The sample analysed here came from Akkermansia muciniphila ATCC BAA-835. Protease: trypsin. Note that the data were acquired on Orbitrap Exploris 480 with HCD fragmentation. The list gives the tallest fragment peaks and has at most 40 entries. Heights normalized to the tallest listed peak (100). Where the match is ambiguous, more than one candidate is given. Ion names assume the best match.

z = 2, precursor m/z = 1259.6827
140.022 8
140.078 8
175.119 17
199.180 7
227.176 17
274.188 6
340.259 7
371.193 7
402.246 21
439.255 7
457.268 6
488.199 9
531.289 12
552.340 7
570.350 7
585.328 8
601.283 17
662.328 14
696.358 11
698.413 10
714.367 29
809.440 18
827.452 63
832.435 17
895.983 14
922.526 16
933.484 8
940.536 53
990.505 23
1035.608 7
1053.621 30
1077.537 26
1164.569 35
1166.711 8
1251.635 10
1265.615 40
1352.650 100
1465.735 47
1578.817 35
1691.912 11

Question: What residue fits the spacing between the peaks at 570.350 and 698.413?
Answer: Observed 128.063, residue mass 128.059, matched to glutamine (Q).

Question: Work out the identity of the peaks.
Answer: y1 +R at 175.119; y2 +V at 274.188; y4 +GA at 402.246; y5 +E at 531.289; y6 +M at 662.328; y8 +GL at 832.435; y9 +T at 933.484; y10 +G at 990.505; y11 +S at 1077.537; y12 +S at 1164.569; y13 +T at 1265.615; y14 +S at 1352.650; y15 +L at 1465.735; y16 +L at 1578.817; y17 +I at 1691.912; b2 +IL at 227.176; b3 +L at 340.259; b5 +TE at 570.350; b6 +Q at 698.413; b7 +E at 827.452; b8 +I at 940.536; b9 +L at 1053.621; b10 +L at 1166.711; b5-H2O at 552.340; b7-H2O at 809.440; b8-H2O at 922.526; b9-H2O at 1035.608; a2 at 199.180; QEI internal at 371.193; LLTE internal at 457.268; TEQE internal at 488.199

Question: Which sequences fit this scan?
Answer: ILLTEQEILLSTSSGTGLMEGAVR, probability 99%

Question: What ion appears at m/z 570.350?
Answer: The peak at m/z 570.350 is assigned to b5, which represents the first 5 residues (ILLTE), charge 1+.

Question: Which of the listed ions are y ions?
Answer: y1, y2, y4, y5, y6, y8, y9, y10, y11, y12, y13, y14, y15, y16 and y17.

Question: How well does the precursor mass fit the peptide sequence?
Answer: That is an error of +5.9 ppm, since the calculated m/z is 1259.6753.